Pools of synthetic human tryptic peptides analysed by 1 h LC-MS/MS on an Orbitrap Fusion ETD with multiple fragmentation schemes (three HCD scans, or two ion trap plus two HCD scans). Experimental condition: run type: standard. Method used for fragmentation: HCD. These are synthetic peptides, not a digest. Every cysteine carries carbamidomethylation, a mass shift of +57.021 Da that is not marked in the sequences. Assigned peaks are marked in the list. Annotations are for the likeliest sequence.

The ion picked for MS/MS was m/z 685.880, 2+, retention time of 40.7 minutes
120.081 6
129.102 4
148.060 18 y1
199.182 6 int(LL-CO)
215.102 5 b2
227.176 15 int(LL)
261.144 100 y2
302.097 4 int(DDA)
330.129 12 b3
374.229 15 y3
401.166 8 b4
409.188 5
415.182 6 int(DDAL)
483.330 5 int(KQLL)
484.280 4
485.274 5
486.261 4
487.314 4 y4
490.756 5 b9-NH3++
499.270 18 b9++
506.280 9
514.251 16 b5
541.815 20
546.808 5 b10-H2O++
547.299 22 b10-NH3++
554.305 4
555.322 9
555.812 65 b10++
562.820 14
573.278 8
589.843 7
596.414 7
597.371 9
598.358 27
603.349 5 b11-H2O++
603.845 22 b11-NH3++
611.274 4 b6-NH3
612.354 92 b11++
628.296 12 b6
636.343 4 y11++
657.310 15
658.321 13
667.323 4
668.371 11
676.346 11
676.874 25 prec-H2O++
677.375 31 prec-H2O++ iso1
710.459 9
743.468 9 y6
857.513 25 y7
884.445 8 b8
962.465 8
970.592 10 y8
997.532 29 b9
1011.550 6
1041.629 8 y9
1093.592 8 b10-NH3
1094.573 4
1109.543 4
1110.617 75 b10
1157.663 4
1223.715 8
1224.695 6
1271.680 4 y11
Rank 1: VDDALNKQLLLE, probability 0.99
Formula: C60H103N15O21
Monoisotopic mass: 1369.7453 Da
Matched intensity: 74%
Residues the ladder does not order: K7-Q8